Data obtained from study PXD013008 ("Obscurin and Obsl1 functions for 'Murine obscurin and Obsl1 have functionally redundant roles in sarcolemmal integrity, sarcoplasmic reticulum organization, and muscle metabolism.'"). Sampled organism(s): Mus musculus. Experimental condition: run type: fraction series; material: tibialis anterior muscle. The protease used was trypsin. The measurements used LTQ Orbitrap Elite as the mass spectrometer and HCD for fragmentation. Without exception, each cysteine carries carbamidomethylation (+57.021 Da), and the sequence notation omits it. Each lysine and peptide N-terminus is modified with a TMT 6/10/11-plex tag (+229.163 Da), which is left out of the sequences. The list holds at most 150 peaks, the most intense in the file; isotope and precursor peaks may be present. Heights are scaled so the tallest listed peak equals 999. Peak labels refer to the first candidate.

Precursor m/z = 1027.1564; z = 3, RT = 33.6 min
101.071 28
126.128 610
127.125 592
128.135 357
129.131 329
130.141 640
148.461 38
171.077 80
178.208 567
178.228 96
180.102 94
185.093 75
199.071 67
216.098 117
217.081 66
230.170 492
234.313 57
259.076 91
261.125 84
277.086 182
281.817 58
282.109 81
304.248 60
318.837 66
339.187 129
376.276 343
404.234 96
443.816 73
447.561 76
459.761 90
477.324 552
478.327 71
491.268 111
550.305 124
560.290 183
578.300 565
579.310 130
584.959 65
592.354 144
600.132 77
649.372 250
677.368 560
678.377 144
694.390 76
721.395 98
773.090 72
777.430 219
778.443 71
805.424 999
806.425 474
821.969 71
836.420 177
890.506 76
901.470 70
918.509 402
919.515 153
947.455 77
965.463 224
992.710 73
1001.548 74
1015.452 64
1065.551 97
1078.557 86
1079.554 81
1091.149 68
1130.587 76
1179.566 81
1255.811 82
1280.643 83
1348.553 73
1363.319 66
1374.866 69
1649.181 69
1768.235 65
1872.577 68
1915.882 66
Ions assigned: 376.276 is y1 +K, 477.324 is y2 +T, 592.354 is y3 +D, 721.395 is y4 +E, 836.420 is y5 +D, 965.463 is y6 +E, 1078.557 is y7 +I, 1280.643 is y9 +TT, 404.234 is b2 +SS, 491.268 is b3 +S, 578.300 is b4 +S, 677.368 is b5 +V, 805.424 is b6 +Q, 918.509 is b7 +L, 1065.551 is b8 +M[+15.9949], 947.455 is y6-H2O, 560.290 is b4-H2O, 1001.548 is b8-CH4SO, 1130.587 is b9-CH4SO, 550.305 is a4, 649.372 is a5, 777.430 is a6, 199.071 is internal ES-H2O, 216.098 is internal TN, 217.081 is internal ES, 259.076 is internal M[+15.9949]E-H2O, 261.125 is internal LM[+15.9949], 277.086 is internal M[+15.9949]E, 101.071 is Imm-Q, 230.170 is whole tag, 126.128 is reporter, 127.125 is reporter, 128.135 is reporter, 129.131 is reporter, 130.141 is reporter, 478.327 is y2 isotope, 678.377 is b5 isotope, 806.425 is b6 isotope, 919.515 is b7 isotope, 1079.554 is y7 isotope
Sequences that fit: {"SSSSVQLM[+15.9949]ESSESTNTTIEDEDTK": 0.99}
Chemical formula: C118[13C]8H209N29[15N]2O55S
Error: +1.1 ppm
Matched intensity: 76%
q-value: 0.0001
Observed mass: 3078.447 Da
Order not shown by the fragments: S1-S2, E9-N15